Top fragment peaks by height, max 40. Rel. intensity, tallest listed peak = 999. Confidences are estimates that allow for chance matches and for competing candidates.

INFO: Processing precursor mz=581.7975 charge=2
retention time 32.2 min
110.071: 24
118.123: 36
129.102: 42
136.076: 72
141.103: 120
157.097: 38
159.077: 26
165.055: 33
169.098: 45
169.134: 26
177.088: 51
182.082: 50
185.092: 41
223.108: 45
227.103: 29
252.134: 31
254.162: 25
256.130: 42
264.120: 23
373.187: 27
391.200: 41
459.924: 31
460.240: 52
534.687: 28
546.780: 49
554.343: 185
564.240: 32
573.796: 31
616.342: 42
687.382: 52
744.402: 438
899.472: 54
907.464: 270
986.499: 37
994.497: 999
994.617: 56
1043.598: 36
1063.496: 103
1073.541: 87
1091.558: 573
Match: APSYGARPVSSA, 99%
Modifications: none
Elemental formula: C50H79N15O17
Theoretical neutral mass: 1161.5778 Da
Mass error: +2.2 ppm
Intensity explained: 77%
Backbone bonds with an ion: 10 of 11
Protein match: Keratin, type I cytoskeletal 18 (KRT18, P05783)
Residues: 21-32
Organism: Homo sapiens
Measured neutral mass: 1161.580 Da
Residues whose order the peaks leave open: P8-V9
Marked peaks: 177.088 -> y2 | 264.120 -> y3 | 460.240 -> y5 | 616.342 -> y6 | 687.382 -> y7 | 744.402 -> y8 | 907.464 -> y9 | 994.497 -> y10 | 1091.558 -> y11 | 169.098 -> b2 | 256.130 -> b3 | 899.472 -> b9 | 986.499 -> b10 | 1073.541 -> b11 | 159.077 -> y2-H2O | 141.103 -> a2 | 157.097 -> PS-CO internal | 185.092 -> PS internal | 254.162 -> RP internal | 136.076 -> immonium Y

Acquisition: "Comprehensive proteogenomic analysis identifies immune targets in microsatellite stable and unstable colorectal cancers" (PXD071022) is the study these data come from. organism=Homo sapiens. Experimental condition: material: primary tumor tissue (large intestine); clinical group: mucinous adenocarcinoma; extract: HLA class I peptides (W6/32 immunoprecipitation). The peptides were measured without protease digestion. Note that the instrument was Orbitrap Ascend.